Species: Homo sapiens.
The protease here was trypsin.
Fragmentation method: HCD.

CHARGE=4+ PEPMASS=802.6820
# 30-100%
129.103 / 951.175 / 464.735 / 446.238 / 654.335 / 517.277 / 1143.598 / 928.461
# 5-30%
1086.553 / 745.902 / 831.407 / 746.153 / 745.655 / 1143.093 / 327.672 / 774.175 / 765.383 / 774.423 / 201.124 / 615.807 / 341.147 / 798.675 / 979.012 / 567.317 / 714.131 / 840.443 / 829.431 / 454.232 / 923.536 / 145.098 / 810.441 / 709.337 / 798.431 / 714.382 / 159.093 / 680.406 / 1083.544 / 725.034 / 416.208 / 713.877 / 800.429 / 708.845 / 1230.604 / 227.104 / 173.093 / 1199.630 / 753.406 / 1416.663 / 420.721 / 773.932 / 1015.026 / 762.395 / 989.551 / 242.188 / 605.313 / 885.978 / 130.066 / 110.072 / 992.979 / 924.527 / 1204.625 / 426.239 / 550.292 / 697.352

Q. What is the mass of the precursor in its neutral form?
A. By the relation M = (m/z − 1.00728) × 4, M is 3206.699 Da.

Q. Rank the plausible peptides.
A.
1. DIKPENLLLGSAGELKIADFGWSVHAPSSR - near certain

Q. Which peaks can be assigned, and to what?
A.
446.238 y4
517.277 y5 +A
654.335 y6 +H
327.672 y6++
753.406 y7 +V
840.443 y8 +S
420.721 y8++
1083.544 y10 +GW
1230.604 y11 +F
615.807 y11++
1416.663 y13 +AD
708.845 y13++
765.383 y14++ +I
829.431 y15++ +K
885.978 y16++ +L
979.012 y18++ +GE
1086.553 y21++ +GSA
1143.093 y22++ +L
762.395 y22+++
1199.630 y23++ +L
951.175 y27+++
745.655 y28++++ +K
697.352 b6
810.441 b7 +L
923.536 b8 +L
989.551 b19++
201.124 a2
798.431 p-NH3++++
227.104 PE internal
242.188 IK internal
341.147 PEN internal
454.232 PENL internal
567.317 PENLL internal
680.406 PENLLL internal
110.072 immonium H
159.093 immonium W
745.902 y28++++ 13C
746.153 y28++++ 13C2
798.675 p-NH3++++ 13C
1143.598 y22++ 13C